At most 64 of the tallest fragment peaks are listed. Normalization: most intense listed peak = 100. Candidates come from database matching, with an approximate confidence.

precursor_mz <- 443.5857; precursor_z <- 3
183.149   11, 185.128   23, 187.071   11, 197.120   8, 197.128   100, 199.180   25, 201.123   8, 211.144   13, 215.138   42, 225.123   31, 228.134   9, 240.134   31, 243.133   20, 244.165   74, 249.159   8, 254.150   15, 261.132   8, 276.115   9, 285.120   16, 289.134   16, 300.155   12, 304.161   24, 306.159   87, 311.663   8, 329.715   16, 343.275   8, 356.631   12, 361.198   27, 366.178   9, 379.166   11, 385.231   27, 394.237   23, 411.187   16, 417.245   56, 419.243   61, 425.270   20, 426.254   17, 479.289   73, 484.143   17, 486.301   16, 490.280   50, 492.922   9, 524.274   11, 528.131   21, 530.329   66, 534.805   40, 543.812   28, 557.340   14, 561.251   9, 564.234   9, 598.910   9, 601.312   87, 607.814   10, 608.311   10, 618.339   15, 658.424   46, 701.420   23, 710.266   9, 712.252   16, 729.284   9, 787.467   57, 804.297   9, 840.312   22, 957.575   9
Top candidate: ELEGIEKIIER [very strong, 99%]
Precursor mass error: +0.4 ppm
Matched intensity: 37%
Bonds covered: 7 of 10
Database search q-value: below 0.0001
Order not shown by the fragments: E1-L2, G4-I5, E10-R11
Peaks accounted for: 479.289 -> y(8)++ | 530.329 -> y(4)+ | 787.467 -> y(6)+ | 417.245 -> y(3)+ | 658.424 -> y(5)+ | 215.138 -> a(2)+ | 534.805 -> y(9)-H2O++ | 225.123 -> b(2)-H2O+ | 543.812 -> y(9)++ | 385.231 -> y(6)-H2O++ | 304.161 -> y(2)+ | 394.237 -> y(6)++ | 243.133 -> b(2)+ | 329.715 -> y(5)++ | 411.187 -> b(4)-H2O+ | 300.155 -> internal LEG | 524.274 -> b(5)-H2O+ | 957.575 -> y(8)+

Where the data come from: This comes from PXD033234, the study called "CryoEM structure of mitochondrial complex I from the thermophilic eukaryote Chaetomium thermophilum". The specimen is from Thermochaetoides thermophila. Cleaved with trypsin. Run on Orbitrap Fusion Lumos, fragmented with HCD.